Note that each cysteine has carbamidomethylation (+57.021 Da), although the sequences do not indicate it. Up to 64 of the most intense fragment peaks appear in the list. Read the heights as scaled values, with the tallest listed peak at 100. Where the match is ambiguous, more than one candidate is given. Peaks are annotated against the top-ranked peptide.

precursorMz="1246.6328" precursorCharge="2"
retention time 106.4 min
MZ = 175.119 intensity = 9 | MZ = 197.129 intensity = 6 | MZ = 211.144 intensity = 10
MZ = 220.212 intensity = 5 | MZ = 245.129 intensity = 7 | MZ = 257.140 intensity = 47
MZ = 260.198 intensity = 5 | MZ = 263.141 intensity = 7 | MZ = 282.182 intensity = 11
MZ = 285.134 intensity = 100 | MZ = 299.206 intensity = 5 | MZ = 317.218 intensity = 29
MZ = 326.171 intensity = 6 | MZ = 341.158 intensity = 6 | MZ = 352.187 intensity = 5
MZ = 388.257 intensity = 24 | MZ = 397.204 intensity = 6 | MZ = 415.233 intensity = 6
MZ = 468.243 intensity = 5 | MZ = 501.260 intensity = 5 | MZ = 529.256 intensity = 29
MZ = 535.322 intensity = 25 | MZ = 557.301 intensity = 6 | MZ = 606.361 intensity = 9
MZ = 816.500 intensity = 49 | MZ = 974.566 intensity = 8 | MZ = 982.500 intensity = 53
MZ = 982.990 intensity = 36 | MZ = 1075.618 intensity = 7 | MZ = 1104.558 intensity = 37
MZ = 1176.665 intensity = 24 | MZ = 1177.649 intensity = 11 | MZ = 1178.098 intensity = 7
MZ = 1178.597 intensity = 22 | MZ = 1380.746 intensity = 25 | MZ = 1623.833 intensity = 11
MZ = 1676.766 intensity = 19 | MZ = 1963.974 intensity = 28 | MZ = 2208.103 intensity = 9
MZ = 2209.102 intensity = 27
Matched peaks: 260.20 [y_2], 317.22 [y_3], 388.26 [y_4], 535.32 [y_5], 606.36 [y_6], 816.50 [y_8], 974.57 [y_10], 1075.62 [y_11], 1176.67 [y_12], 1380.75 [y_14], 1623.83 [y_16], 1963.97 [y_19], 982.50 [y_19^2], 2208.10 [y_21], 1104.56 [y_21^2], 1178.10 [y_22^2], 285.13 [b_2], 529.26 [b_4], 1676.77 [b_15], 299.21 [y_3-H2O], 257.14 [a_2], 501.26 [a_4], 211.14 [internal-PL], 245.13 [internal-FP], 282.18 [internal-APL], 341.16 [internal-PGW]
Assignment: HFPFPGWNEGFTTSAPLAFAGIK
Estimated probability: 0.90
Theoretical neutral mass: 2491.2325 Da | Mass error: +7.5 ppm | Intensity explained: 79% | Bonds covered: 14 of 22 | Organism: Myxococcus xanthus

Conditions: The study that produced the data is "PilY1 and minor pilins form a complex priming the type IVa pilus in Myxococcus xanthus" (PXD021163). The origin of the sample is Myxococcus xanthus DK 1622. Sample details: strain: DK1622 derivative. Proteins were subjected to digestion with trypsin. Instrument | Q Exactive.